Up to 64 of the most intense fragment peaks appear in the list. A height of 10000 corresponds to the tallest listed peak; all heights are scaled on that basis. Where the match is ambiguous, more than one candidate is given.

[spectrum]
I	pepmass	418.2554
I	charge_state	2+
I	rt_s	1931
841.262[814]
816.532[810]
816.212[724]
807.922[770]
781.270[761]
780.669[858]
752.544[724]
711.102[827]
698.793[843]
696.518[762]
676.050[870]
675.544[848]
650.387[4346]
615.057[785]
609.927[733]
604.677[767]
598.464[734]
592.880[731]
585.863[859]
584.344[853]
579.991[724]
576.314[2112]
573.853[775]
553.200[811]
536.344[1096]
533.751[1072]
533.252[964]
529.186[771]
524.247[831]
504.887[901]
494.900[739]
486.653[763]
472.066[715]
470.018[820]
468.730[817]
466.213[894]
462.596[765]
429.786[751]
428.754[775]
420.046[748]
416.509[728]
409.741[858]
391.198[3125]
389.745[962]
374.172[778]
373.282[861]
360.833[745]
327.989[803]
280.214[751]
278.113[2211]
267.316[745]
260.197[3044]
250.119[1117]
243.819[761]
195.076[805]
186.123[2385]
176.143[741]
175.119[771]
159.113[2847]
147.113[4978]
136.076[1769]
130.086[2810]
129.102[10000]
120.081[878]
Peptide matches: {"GKNYLIK": "99%"}
Modifications: none; Monoisotopic mass: 834.4963 Da; Precursor mass error: -0.1 ppm; Matched intensity: 46%; Bonds covered: 6 of 6; Protein match: Calreticulin (Q9STD3); Location: 155-161; Organism: Chlamydomonas reinhardtii; Precursor neutral mass: 834.496 Da
Ions assigned: y1-H2O 129.102, y1-NH3 130.086, imm(Y) 136.076, y1 147.113, b2 186.123, y2 260.197, y3 373.282, y6^2 389.745, NYL internal 391.198, precursor-NH3^2 409.741, y4 536.344, b5 576.314, y5 650.387

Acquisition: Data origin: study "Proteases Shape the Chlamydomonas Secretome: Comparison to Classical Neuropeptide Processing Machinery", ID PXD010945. The biological source of the sample is Chlamydomonas reinhardtii. The sample: material: soluble secretome of mating gametes; extract: SDS-PAGE gel slice, tryptic digest. Proteins were cut into peptides with trypsin. Recorded on Orbitrap Fusion.